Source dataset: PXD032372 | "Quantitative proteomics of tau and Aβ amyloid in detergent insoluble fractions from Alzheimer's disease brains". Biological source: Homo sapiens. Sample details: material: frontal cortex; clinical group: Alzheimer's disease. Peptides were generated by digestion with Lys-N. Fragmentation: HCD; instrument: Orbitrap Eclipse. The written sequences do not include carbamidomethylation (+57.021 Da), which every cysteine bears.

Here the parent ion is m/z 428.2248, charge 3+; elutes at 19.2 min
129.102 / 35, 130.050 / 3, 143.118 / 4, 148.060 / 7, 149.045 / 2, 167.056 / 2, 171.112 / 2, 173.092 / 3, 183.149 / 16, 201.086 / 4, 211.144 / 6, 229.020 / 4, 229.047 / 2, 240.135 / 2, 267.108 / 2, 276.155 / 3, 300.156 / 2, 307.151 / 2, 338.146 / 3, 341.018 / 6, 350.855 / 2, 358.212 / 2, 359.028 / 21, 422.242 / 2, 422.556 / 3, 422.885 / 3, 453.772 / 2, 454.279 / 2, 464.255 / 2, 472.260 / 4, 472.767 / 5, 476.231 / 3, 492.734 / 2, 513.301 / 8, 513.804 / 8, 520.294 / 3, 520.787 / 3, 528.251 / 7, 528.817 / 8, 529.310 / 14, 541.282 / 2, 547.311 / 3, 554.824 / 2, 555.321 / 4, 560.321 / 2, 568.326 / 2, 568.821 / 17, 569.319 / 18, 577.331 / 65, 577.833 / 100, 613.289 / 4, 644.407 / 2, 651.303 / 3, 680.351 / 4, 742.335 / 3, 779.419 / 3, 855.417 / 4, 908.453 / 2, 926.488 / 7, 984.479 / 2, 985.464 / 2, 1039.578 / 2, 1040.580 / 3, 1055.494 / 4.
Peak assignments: {"148.06": "y(1) +E", "276.16": "y(2) +K", "476.23": "y(4) +AE", "613.29": "y(5) +H", "307.15": "y(5)^2", "742.34": "y(6) +E", "855.42": "y(7) +I", "492.73": "y(8)^2 +E", "1055.49": "y(9) +A", "528.25": "y(9)^2", "130.05": "y(1)-18", "211.14": "b(2)-17", "422.56": "precursor-17^3"}
ID: KVAEIEHAEKE
How sure: 0.90
Modifications: none
Calculated mass: 1281.6565 Da
Precursor mass error: -3.0 ppm
Share of listed intensity explained: 11%
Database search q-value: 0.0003
Organism: Homo sapiens
Residues whose order the peaks leave open: K1-V2, A8-E9